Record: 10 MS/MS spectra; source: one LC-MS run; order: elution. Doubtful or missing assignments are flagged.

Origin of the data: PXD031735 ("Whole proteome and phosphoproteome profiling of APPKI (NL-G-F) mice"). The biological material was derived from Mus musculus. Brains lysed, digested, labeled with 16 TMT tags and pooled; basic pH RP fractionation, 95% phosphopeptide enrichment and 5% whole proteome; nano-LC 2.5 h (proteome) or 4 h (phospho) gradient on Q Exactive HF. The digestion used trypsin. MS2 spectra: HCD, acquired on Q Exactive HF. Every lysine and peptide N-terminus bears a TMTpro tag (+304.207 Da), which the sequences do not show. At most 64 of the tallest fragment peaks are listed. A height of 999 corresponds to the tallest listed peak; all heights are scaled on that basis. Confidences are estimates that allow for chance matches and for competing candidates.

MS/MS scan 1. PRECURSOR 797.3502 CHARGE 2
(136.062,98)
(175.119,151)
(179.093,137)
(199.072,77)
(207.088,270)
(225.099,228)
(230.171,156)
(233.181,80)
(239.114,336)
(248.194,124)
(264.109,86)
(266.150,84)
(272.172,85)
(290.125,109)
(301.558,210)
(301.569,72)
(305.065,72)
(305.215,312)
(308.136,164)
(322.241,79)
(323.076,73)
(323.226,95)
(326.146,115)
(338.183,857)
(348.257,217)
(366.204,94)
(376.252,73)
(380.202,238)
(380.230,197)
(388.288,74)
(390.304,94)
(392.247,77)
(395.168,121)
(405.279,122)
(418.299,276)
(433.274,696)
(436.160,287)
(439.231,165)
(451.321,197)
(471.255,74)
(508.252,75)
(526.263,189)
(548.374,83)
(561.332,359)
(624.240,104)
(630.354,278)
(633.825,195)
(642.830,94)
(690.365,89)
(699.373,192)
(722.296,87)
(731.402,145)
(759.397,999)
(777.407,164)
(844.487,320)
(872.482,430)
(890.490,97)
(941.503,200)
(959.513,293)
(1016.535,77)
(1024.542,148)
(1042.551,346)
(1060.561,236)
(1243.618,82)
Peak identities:
* 239.114 = internal TH
* 305.065 = internal HS[Phospho]
* 305.215 = whole tag
* 308.136 = internal STH-H2O
* 326.146 = internal STH
* 338.183 = y3-H3PO4
* 405.279 = a1
* 433.274 = b1
* 436.160 = y3
* 439.231 = y4-H3PO4
* 526.263 = y5-H3PO4
* 561.332 = b2
* 624.240 = y5
* 630.354 = b3-H3PO4
* 759.397 = b4-H3PO4
* 872.482 = b5-H3PO4
* 959.513 = b6-H3PO4
* 1060.561 = b7-H3PO4
Call: QQS[Phospho]EISTHS[Phospho]I [near certain, 98%]
Chemical formula: C54[13C]7H103N15[15N]2O28P2
Precursor error: +3.1 ppm
Cleavages seen: 4 of 9

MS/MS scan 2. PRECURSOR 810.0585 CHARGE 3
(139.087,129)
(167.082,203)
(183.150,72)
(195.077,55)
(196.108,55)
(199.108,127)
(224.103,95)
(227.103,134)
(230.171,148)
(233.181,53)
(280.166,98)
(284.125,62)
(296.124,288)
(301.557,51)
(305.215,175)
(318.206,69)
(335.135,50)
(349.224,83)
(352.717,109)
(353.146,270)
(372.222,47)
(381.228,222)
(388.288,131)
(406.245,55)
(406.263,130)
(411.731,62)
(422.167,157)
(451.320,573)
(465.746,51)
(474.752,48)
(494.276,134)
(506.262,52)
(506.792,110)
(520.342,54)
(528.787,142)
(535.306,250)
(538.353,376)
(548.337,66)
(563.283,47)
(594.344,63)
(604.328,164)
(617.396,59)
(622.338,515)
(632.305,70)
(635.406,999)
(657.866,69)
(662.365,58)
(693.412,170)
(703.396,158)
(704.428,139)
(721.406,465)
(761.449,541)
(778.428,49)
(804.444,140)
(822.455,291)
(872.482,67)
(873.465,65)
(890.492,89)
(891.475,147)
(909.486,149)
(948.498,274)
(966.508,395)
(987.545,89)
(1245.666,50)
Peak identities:
* 199.108 = internal PE-CO
* 227.103 = internal PE
* 284.125 = internal PEG
* 305.215 = whole tag
* 318.206 = y3 2+
* 352.717 = y4-H3PO4 2+
* 381.228 = y5-H3PO4 2+
* 406.263 = b1
* 451.320 = y1
* 494.276 = y7-H3PO4 2+
* 520.342 = y2-H2O
* 535.306 = b2
* 538.353 = y2
* 594.344 = a3
* 604.328 = b3-H2O
* 617.396 = y3-H2O
* 622.338 = b3
* 635.406 = y3
* 693.412 = a4
* 703.396 = b4-H2O
* 704.428 = y4-H3PO4
* 721.406 = b4
* 761.449 = y5-H3PO4
* 804.444 = b5-H2O
* 822.455 = b5
* 890.492 = y6-H3PO4
* 891.475 = b6-H2O
* 909.486 = b6
* 948.498 = b7-H2O
* 966.508 = b7
* 987.545 = y7-H3PO4
* 1245.666 = b10-H3PO4
Call: TESVTSGPLS[Phospho]PEGS[Phospho]PSK [near certain, 99%]
Chemical formula: C85[13C]14H166N20[15N]4O41P2
Precursor error: +2.8 ppm
Cleavages seen: 10 of 16

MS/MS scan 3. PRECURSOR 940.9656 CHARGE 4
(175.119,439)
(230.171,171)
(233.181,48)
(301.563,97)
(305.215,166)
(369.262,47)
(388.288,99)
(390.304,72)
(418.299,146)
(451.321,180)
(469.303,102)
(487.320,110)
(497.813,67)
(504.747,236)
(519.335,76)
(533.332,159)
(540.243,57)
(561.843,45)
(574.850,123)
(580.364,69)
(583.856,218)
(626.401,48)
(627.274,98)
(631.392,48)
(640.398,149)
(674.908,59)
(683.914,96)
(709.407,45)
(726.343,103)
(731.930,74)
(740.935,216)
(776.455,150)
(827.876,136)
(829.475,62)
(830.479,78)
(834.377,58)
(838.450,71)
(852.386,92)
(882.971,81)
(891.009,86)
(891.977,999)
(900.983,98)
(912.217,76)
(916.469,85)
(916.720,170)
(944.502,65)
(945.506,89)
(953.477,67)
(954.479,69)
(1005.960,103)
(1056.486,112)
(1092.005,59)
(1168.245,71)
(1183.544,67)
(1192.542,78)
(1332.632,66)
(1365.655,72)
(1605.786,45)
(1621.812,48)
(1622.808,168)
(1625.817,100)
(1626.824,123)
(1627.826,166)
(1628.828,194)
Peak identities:
* 175.119 = y1
* 305.215 = whole tag
* 369.262 = b1 2+
* 469.303 = b3 2+
* 497.813 = b4 2+
* 504.747 = y9-H3PO4 2+
* 533.332 = b5 2+
* 540.243 = y4
* 574.850 = b6-H2O 2+
* 583.856 = b6 2+
* 627.274 = y5
* 631.392 = b7-H2O 2+
* 640.398 = b7 2+
* 674.908 = b8-H2O 2+
* 683.914 = b8 2+
* 726.343 = y6
* 731.930 = b9-H2O 2+
* 740.935 = b9 2+
* 776.455 = b10 2+
* 827.876 = y16-H3PO4 2+
* 852.386 = y8-H3PO4
* 891.009 = b13 2+
* 916.469 = p-H3PO4 4+
* 916.720 = p-H3PO4 4+ isotope
* 1005.960 = y20-H3PO4 2+
* 1056.486 = y21-H3PO4 2+
* 1092.005 = y22-H3PO4 2+
* 1192.542 = y24-H3PO4 2+
Call: KAEGATLSNATGAVESTSQAGDRGS[Phospho]VSSYDR [very likely, 95%]
Chemical formula: C139[13C]14H253N42[15N]4O61P
Precursor error: +3.6 ppm
Cleavages seen: 14 of 30

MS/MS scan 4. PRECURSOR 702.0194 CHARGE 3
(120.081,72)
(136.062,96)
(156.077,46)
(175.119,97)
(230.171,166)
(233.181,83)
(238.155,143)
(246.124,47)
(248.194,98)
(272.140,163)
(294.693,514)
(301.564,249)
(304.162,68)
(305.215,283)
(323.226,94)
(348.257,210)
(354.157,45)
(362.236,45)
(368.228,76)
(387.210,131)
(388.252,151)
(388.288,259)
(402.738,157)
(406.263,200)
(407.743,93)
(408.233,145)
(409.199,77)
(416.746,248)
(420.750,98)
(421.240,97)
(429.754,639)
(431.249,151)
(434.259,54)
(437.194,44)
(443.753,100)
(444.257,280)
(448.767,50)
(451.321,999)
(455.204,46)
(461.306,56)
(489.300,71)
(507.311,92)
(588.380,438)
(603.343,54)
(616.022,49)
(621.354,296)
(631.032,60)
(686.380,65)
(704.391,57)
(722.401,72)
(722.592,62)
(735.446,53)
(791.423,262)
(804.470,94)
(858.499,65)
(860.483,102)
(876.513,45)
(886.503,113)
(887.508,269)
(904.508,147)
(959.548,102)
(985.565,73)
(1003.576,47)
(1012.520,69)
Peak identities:
* 120.081 = F immonium
* 294.693 = y2 2+
* 305.215 = whole tag
* 368.228 = y3 2+
* 402.738 = y4-H3PO4 2+
* 406.263 = b1
* 451.321 = y1
* 489.300 = b2-H2O
* 507.311 = b2
* 588.380 = y2
* 603.343 = b3-H2O
* 621.354 = b3
* 704.391 = b4-H2O
* 722.401 = b4
* 735.446 = y3
* 791.423 = b5-H3PO4
* 804.470 = y4-H3PO4
* 904.508 = b6-H3PO4
* 1003.576 = b7-H3PO4
Call: TTNTS[Phospho]LVTS[Phospho]FHK [very likely, 85%] or TTNTSLVT[Phospho]S[Phospho]FHK [long shot, 10%]
The doubt is over which residue is modified.
Chemical formula: C74[13C]14H146N18[15N]4O32P2
Precursor error: +3.0 ppm
Cleavages seen: 7 of 11

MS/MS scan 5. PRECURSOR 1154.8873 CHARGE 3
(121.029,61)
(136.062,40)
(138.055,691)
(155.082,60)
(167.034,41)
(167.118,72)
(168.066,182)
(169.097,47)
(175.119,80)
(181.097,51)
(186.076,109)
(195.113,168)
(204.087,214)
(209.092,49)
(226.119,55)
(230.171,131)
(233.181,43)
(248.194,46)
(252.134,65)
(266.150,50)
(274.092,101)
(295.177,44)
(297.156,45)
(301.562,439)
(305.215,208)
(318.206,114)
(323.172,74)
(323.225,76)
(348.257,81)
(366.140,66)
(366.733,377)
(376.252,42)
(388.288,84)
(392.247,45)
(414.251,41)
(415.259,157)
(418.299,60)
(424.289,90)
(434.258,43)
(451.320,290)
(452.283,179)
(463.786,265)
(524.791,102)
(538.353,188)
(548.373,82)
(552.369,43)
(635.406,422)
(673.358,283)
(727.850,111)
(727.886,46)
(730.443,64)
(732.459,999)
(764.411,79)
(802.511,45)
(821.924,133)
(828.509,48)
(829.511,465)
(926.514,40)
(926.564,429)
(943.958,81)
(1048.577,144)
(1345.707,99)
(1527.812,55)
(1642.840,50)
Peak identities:
* 155.082 = internal GP
* 167.118 = internal PP-CO
* 169.097 = internal PA
* 195.113 = internal PP
* 226.119 = internal QP
* 297.156 = internal PAQ
* 305.215 = whole tag
* 318.206 = y3 2+
* 323.172 = internal QPP
* 366.733 = y4 2+
* 415.259 = y5 2+
* 424.289 = a1
* 451.320 = y1
* 452.283 = b1
* 463.786 = y6 2+
* 524.791 = b6 2+
* 538.353 = y2
* 635.406 = y3
* 673.358 = b9-H3PO4 2+
* 732.459 = y4
* 829.511 = y5
* 926.564 = y6
* 1048.577 = b6
* 1345.707 = b9-H3PO4
Call: FPVREDLS[Phospho]DVT[Phospho]DEDTGPAQPPPPSK [toss-up, 45%] or FPVREDLS[Phospho]DVTDEDT[Phospho]GPAQPPPPSK [toss-up, 45%]
The doubt is over which residue is modified.

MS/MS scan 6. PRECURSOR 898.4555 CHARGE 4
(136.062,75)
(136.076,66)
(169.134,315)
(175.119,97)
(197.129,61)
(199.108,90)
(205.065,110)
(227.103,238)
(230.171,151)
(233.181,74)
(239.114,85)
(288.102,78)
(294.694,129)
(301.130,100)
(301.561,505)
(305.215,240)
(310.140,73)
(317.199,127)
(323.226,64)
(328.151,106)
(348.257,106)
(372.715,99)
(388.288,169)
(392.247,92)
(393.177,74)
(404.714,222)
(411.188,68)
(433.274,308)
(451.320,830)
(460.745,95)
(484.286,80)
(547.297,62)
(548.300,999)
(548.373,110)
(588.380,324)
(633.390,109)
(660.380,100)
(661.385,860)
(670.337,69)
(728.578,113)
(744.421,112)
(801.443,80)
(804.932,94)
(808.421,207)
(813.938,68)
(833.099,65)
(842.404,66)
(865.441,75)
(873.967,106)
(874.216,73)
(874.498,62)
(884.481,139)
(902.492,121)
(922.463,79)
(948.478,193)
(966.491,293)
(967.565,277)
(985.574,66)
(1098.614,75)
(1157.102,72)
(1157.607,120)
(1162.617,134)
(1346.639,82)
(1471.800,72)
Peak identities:
* 136.076 = Y immonium
* 169.134 = internal PV-CO
* 197.129 = internal PV
* 199.108 = internal TP
* 205.065 = internal M[Oxidation]G
* 227.103 = internal PE
* 239.114 = internal HT
* 294.694 = y2 2+
* 301.130 = internal YH
* 305.215 = whole tag
* 310.140 = internal PET-H2O
* 328.151 = internal PET
* 433.274 = b1
* 451.320 = y1
* 548.300 = b2
* 588.380 = y2
* 633.390 = a3
* 661.385 = b3
* 670.337 = y8 2+
* 744.421 = b4-CH4SO
* 801.443 = b5-CH4SO
* 808.421 = b4
* 813.938 = y11-H3PO4 2+
* 865.441 = b5
* 902.492 = b6-CH4SO
* 948.478 = b6-H2O
* 966.491 = b6
* 985.574 = y6-H3PO4
* 1098.614 = b8-CH4SO
* 1162.617 = b8
Call: QDIM[Oxidation]GTPVPETTLYHTFQQSS[Phospho]LQHK [toss-up, 55%] or QDIM[Oxidation]GTPVPETTLYHTFQQS[Phospho]SLQHK [toss-up, 40%]
The doubt is over which residue is modified.

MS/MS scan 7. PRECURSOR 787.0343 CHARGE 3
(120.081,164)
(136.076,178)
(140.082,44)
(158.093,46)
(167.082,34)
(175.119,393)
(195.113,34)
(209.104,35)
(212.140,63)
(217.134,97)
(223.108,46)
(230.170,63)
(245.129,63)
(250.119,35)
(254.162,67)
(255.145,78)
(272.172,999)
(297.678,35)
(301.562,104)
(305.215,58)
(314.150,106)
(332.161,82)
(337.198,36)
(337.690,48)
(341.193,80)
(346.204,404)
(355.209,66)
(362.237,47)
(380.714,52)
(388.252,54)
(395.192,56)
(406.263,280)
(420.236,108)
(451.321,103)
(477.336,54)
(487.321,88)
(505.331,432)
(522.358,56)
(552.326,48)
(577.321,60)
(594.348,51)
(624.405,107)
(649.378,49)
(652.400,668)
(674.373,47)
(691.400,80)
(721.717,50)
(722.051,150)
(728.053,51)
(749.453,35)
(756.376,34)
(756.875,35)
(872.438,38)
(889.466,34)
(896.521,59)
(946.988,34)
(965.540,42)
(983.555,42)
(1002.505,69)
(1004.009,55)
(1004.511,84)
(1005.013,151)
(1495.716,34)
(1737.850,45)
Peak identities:
* 120.081 = F immonium
* 136.076 = Y immonium
* 158.093 = y1-NH3
* 175.119 = y1
* 195.113 = internal PP
* 217.134 = internal FP-CO
* 245.129 = internal FP
* 254.162 = y2-H2O
* 255.145 = y2-NH3
* 272.172 = y2
* 297.678 = y5-H3PO4 2+
* 305.215 = whole tag
* 314.150 = internal PFS-H2O
* 332.161 = internal PFS
* 341.193 = y3-H3PO4
* 346.204 = y6-H3PO4 2+
* 395.192 = y6 2+
* 406.263 = b1
* 477.336 = a2
* 487.321 = b2-H2O
* 505.331 = b2
* 594.348 = y5-H3PO4
* 624.405 = a3
* 652.400 = b3
* 691.400 = y6-H3PO4
* 749.453 = b4
* 896.521 = b5
* 965.540 = b6-H2O
* 983.555 = b6
Call: TVFPFSYQES[Phospho]PPRS[Phospho]PR [very likely, 95%]
Chemical formula: C95[13C]7H154N24[15N]2O34P2
Precursor error: +1.7 ppm
Cleavages seen: 9 of 15

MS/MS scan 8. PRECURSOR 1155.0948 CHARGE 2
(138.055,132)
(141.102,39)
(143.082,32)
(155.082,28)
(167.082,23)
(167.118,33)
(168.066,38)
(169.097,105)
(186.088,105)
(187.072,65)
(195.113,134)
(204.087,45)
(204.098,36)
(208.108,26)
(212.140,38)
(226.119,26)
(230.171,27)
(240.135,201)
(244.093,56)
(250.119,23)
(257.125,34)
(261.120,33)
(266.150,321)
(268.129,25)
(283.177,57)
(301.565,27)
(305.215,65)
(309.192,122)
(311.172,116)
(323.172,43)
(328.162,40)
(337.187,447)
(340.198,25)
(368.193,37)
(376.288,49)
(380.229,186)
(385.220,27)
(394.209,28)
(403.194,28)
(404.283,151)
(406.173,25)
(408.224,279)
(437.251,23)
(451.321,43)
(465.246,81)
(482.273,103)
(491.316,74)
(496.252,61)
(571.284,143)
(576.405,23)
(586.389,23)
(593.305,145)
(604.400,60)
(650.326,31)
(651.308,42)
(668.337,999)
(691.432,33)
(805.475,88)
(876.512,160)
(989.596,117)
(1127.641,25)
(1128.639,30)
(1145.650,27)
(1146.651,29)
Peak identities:
* 186.088 = y2-H2O
* 187.072 = y2-NH3
* 204.098 = y2
* 240.135 = internal PAA
* 244.093 = y3-NH3
* 257.125 = internal AGQ
* 261.120 = y3
* 266.150 = internal PPA
* 305.215 = whole tag
* 311.172 = internal PAAA
* 328.162 = internal AAGQ
* 337.187 = internal PPAA
* 368.193 = internal PAAAG
* 376.288 = a1
* 403.194 = y5
* 404.283 = b1
* 408.224 = internal PPAAA
* 465.246 = internal PPAAAG
* 491.316 = b2
* 496.252 = internal PAAAGQ
* 571.284 = y7
* 576.405 = a3
* 586.389 = b3-H2O
* 604.400 = b3
* 651.308 = y8-NH3
* 668.337 = y8
* 691.432 = b4
* 805.475 = b5
* 876.512 = b6
* 989.596 = b7
* 1145.650 = b9-H3PO4
* 1146.651 = b9-H3PO4 isotope
Call: VSLSNALSS[Phospho]PTSLPPAAAGQG [toss-up, 50%] or VSLSNALSSPTS[Phospho]LPPAAAGQG [long shot, 25%] or VSLSNALS[Phospho]SPTSLPPAAAGQG [long shot, 10%] or VSLSNALSSPT[Phospho]SLPPAAAGQG [long shot, 10%]
The doubt is over which residue is modified.

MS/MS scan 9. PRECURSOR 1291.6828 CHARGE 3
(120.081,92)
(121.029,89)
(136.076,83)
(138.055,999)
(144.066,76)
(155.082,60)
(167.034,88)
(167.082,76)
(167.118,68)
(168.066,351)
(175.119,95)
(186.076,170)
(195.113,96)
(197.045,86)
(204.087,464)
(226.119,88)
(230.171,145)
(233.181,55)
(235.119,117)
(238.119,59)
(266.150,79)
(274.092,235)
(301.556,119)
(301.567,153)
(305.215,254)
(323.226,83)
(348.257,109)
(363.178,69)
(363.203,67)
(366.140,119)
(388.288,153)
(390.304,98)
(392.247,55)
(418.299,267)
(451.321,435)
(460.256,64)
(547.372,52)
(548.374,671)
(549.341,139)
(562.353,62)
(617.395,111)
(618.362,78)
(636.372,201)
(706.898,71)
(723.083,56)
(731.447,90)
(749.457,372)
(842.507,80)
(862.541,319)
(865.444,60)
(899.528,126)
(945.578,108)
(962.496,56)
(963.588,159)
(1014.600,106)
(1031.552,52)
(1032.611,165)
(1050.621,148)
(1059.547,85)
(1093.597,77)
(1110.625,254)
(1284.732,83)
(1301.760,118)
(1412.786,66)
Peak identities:
* 155.082 = internal GP
* 167.118 = internal PP-CO
* 195.113 = internal PP
* 226.119 = internal QP
* 235.119 = internal PH
* 266.150 = internal PPA
* 305.215 = whole tag
* 363.178 = internal PHQ
* 363.203 = internal PPPA
* 390.304 = a1
* 418.299 = b1
* 451.321 = y1
* 460.256 = internal PPPPA
* 548.374 = y2
* 549.341 = b2
* 617.395 = y3-H3PO4
* 618.362 = b3-H2O
* 636.372 = b3
* 706.898 = b10 2+
* 731.447 = b4-H2O
* 749.457 = b4
* 842.507 = y5-H3PO4
* 862.541 = b5
* 899.528 = y6-H3PO4
* 945.578 = b6-H2O
* 963.588 = b6
* 1032.611 = b7-H2O
* 1050.621 = b7
* 1110.625 = y8-H3PO4
* 1284.732 = b9
* 1412.786 = b10
Call: LMSLLTSPHQPPPPPPASASPSAVPNGPQS[Phospho]PK [very likely, 90%]
Chemical formula: C158[13C]14H277N40[15N]4O52PS
Precursor error: +1.9 ppm
Cleavages seen: 11 of 31

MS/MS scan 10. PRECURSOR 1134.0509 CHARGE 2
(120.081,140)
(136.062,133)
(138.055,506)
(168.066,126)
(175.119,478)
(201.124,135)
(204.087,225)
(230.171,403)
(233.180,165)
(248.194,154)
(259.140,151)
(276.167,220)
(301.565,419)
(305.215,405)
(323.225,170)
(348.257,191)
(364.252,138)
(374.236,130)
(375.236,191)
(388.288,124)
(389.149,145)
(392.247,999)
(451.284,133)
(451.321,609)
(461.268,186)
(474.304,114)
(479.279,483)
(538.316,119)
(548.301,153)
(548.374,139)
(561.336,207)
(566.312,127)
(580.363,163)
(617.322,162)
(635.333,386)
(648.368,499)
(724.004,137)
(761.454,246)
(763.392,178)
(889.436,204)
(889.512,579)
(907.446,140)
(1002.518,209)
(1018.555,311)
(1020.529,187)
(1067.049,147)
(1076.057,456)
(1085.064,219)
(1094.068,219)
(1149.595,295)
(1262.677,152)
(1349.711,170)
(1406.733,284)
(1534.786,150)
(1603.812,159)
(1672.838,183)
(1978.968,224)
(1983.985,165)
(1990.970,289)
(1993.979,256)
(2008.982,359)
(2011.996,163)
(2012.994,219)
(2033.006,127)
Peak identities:
* 175.119 = y1
* 201.124 = internal SL
* 259.140 = y2-NH3
* 276.167 = y2
* 305.215 = whole tag
* 364.252 = a1
* 375.236 = y3
* 389.149 = internal MEQ
* 392.247 = b1
* 451.284 = a2
* 461.268 = b2-H2O
* 474.304 = y4
* 479.279 = b2
* 538.316 = a3
* 548.301 = b3-H2O
* 561.336 = y5
* 566.312 = b3
* 635.333 = b4-H3PO4
* 648.368 = y6
* 761.454 = y7
* 763.392 = b5-H3PO4
* 889.436 = y17-H3PO4 2+
* 889.512 = y8
* 907.446 = b7-H3PO4
* 1018.555 = y9
* 1020.529 = b8-H3PO4
* 1085.064 = p-H3PO4 2+
* 1149.595 = y10
* 1262.677 = y11
* 1349.711 = y12
* 1406.733 = y13
* 1534.786 = y14
* 1603.812 = y15-H3PO4
Call: SSSS[Phospho]QGSLMEQISSVVTR [near certain, 98%]
Chemical formula: C83[13C]7H157N24[15N]2O37PS
Precursor error: +1.6 ppm
Cleavages seen: 17 of 17